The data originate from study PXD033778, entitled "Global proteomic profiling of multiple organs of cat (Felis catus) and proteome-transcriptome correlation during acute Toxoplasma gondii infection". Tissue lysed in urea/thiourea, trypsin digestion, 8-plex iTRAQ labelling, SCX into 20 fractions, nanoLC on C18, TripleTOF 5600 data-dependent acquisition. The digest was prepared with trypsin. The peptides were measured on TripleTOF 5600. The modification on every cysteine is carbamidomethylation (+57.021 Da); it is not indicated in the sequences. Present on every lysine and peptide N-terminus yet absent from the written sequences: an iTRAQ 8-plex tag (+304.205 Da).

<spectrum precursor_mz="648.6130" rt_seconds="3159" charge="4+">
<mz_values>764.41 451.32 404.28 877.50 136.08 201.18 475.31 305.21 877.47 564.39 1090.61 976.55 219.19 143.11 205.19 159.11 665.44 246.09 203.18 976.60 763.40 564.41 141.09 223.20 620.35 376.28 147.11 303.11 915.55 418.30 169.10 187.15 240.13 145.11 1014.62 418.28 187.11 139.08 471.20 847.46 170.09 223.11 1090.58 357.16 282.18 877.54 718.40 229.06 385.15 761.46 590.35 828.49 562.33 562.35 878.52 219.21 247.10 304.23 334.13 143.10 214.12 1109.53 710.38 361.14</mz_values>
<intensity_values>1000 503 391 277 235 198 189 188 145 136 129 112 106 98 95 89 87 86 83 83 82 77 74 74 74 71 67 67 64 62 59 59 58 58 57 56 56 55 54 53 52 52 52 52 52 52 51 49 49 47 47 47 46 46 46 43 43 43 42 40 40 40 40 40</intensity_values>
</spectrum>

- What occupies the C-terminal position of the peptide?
  Lysine, symbol K.

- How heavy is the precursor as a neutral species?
  Taking the proton mass 1.00728 off the m/z and then multiplying by 4 gives 2590.423 Da.

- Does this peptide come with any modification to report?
  No, none to report.

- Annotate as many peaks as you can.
  451.32 = y(1)+ +K, 564.41 = y(2)+ +L, 665.44 = y(3)+ +T, 915.55 = y(5)+ +SY, 1014.62 = y(6)+ +V, 404.28 = b(1)+ +V, 475.31 = b(2)+ +A, 562.35 = b(3)+ +S, 764.41 = b(5)+ +SD, 877.50 = b(6)+ +L, 976.55 = b(7)+ +V, 1090.61 = b(8)+ +N, 376.28 = a(1)+, 159.11 = int. SV-CO, 169.10 = int. SV-H2O, 187.11 = int. SV, 214.12 = int. VN, 246.09 = int. NM, 361.14 = int. ASSD, 136.08 = immonium Y, 305.21 = tag ion

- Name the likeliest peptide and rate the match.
  VASSDLVNMGISVVSYTLK (firm, 99%)

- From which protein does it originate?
  Flotillin (FLOT1, A0ABI8A189), residues 134 to 152.

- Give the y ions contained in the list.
  y1, y2, y3, y5 and y6.

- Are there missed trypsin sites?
  Zero missed sites.

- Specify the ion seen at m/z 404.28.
  The identity of the m/z 404.28 peak is b(1)+: the first residue (V), charge 1+.